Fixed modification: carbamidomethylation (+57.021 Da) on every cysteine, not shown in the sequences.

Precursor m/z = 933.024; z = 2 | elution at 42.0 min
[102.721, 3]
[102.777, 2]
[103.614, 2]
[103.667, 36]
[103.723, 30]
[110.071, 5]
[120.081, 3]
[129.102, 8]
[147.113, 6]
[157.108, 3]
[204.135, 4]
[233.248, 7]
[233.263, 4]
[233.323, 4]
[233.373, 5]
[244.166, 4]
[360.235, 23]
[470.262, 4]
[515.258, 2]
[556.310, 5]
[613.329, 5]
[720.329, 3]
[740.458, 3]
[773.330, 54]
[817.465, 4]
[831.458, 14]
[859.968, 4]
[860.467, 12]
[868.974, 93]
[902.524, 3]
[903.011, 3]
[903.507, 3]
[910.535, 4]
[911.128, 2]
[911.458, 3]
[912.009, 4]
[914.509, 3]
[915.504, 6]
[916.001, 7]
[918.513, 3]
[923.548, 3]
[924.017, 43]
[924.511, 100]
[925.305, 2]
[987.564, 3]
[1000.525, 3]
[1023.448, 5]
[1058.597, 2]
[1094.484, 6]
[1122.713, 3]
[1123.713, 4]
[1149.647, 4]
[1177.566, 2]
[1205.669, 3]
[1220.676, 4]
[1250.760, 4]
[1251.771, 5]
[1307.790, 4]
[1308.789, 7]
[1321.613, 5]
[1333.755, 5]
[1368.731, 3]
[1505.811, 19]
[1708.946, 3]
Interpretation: RVIQYFASIAAIGDRGK
Match probability: 99%
Mods: none | Chemical formula: C84H137N25O23 | Monoisotopic mass: 1864.0319 Da | Matched intensity: 42% | Source protein: Myosin-6 (MYH6, P13533) | Position in protein: 190-206 | Organism: Homo sapiens | Order not fixed by the main ion series: V2-Q4, S8-A10, G13-D14
Fragment ions: Imm-F at 120.08, y1-18 at 129.10, y1 at 147.11, y2 at 204.14, y3 at 360.24, y5-17 at 515.26, b15^2+ at 831.46, b16^2+ at 859.97, b7-18 at 860.47, prec-18^2+ at 924.02, prec-17^2+ at 924.51, y10 at 987.56, y11 at 1058.60, b10 at 1149.65, y12 at 1205.67, b11 at 1220.68, b12 at 1333.76, y13 at 1368.73, b14 at 1505.81, y16 at 1708.95

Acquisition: Organism of origin: Homo sapiens. Conditions of this sample: material: right atrium biopsy; clinical group: mitral valve regurgitation; fraction: 6. Proteins were digested with trypsin. Peptides were fragmented with HCD and the spectra were recorded on Q Exactive.